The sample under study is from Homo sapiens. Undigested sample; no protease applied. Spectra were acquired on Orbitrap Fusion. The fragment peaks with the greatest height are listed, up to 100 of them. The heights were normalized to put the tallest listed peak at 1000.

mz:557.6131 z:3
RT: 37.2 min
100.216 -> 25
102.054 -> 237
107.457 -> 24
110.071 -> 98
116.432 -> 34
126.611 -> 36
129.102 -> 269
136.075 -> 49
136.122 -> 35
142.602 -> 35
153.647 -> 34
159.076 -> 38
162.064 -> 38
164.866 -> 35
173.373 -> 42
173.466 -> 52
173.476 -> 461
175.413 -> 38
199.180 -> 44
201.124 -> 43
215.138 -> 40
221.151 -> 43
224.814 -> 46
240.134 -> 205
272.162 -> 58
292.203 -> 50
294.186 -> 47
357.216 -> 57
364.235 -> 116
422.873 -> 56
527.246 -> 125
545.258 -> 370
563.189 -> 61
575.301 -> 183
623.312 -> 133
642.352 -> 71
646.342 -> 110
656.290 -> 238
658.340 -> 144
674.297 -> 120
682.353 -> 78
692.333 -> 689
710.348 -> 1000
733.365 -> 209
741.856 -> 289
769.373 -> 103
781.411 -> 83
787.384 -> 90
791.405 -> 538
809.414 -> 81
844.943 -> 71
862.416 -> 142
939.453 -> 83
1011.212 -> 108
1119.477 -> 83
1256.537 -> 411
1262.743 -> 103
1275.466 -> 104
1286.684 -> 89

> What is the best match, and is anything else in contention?
IIHGSDSVESAEKEIG [0.99]

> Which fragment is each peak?
  102.05 imm. E
  110.07 imm. H
  159.08 SA internal
  199.18 a2
  364.24 b3
  575.30 y5
  623.31 b6
  646.34 y6
  682.35 a7
  692.33 b7-H2O
  710.35 b7
  733.37 y7
  741.86 b14++
  791.41 b8-H2O
  809.41 b8
  862.42 y8